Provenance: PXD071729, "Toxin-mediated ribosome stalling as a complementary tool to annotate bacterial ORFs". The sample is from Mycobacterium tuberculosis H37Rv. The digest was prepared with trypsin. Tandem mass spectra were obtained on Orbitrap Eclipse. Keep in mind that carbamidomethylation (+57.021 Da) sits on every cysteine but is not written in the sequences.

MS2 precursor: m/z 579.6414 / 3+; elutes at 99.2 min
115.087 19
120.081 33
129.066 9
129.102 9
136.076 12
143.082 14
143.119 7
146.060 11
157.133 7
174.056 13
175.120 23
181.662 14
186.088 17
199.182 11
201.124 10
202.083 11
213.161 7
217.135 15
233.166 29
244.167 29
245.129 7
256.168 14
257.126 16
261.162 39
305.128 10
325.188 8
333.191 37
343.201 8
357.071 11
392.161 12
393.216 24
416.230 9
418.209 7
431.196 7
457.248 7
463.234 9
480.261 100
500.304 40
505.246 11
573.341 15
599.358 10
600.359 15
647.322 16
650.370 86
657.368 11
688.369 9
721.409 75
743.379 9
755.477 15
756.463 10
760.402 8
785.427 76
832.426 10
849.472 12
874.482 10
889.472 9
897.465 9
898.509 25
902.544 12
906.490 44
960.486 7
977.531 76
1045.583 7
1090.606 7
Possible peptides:
* AALSNW[+3.9949]IAGQAAVFGTR: 0.90
PTMs: oxidation to kynurenine on W6
Bond coverage: 13 of 16
Species: Mycobacterium tuberculosis
Assignments: 480.261 [y_4] | 650.370 [y_6] | 977.531 [y_10] | 721.409 [y_7] | 906.490 [y_9] | 333.191 [y_3] | 120.081 [F immonium] | 175.120 [y_1] | 115.087 [a_2] | 186.088 [internal GQ] | 647.322 [b_6] | 257.126 [internal AGQ] | 143.082 [b_2] | 256.168 [b_3] | 849.472 [y_8] | 392.161 [internal SNW[+3.9949]] | 505.246 [internal LSNW[+3.9949]] | 202.083 [internal SN] | 832.426 [y_8-NH3] | 201.124 [internal LS] | 305.128 [internal NW[+3.9949]] | 416.230 [y_8-H2O++] | 463.234 [y_4-NH3] | 743.379 [b_7-NH3] | 889.472 [y_9-NH3] | 129.066 [internal AG] | 343.201 [b_4] | 325.188 [b_4-H2O] | 760.402 [b_7] | 418.209 [internal NW[+3.9949]I] | 960.486 [y_10-NH3] | 1090.606 [y_11] | 457.248 [b_5]